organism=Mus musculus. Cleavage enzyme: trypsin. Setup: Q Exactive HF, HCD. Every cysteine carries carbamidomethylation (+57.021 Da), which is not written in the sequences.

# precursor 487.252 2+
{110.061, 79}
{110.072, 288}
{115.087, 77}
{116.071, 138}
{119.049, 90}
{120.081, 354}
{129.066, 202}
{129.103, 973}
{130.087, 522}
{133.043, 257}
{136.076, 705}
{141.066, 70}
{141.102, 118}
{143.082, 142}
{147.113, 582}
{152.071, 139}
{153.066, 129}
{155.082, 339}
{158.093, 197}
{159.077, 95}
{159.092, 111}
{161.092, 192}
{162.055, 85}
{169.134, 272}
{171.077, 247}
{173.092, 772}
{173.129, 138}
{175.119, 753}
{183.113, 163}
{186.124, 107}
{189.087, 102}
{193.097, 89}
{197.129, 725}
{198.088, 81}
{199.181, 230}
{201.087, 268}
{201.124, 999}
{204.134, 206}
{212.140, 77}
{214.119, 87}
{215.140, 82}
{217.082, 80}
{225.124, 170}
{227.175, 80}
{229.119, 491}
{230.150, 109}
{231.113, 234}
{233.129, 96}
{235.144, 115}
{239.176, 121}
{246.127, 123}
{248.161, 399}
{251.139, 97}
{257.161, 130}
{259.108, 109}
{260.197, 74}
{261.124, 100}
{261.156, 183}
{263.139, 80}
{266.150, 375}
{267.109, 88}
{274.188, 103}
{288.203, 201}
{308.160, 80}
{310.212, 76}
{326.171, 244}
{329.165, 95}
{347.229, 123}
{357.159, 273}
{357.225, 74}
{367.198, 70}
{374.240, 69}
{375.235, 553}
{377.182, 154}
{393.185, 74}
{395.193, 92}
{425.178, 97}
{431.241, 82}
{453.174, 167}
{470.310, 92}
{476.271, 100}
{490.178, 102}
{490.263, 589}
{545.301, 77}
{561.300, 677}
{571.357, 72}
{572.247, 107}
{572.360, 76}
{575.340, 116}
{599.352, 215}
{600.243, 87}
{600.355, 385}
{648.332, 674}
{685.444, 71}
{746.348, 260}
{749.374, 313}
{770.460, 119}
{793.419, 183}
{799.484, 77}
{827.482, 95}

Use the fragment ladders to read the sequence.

Converting the precursor at m/z 487.252 (2+) to neutral mass gives 972.489 Da.

With water plus a proton (19.018) as the starting point, the y ladder from the C-terminus reads:
y1 175.119: +156.101 = R
y2 274.188: +99.069 = V
y3 375.235: +101.047 = T
y4 490.263: +115.028 = D
y5 561.300: +71.037 = A
y6 648.332: +87.032 = S
y7 749.374: +101.042 = T
From the final y ion to the full peptide (MH+): 224.12 = an unread stretch

b ions read from the N-terminal end; the starting point is a proton (1.007):
b 225.124: +224.117 = an unread stretch
b 326.171: +101.047 = T

Result: (224.117 Da)TSADTVR, incomplete where a mass is shown.

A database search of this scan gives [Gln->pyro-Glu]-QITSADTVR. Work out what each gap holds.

224.117 = [Gln->pyro-Glu]-QI (calculated 224.116)
The whole peptide comes to 972.488 Da, against 972.489 measured.

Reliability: 99%
Labelled peaks:
- y(1), 175.119
- a(2), 197.129
- y(5), 561.300
- y(6), 648.332
- y(4), 490.263
- y(3), 375.235
- y(7), 749.374
- b(3), 326.171
- y(1)-NH3, 158.093
- b(2), 225.124
- y(2)-NH3, 257.161
- y(2), 274.188
- b(4)-H2O, 395.193
- b(3)-H2O, 308.160
- y(3)-H2O, 357.225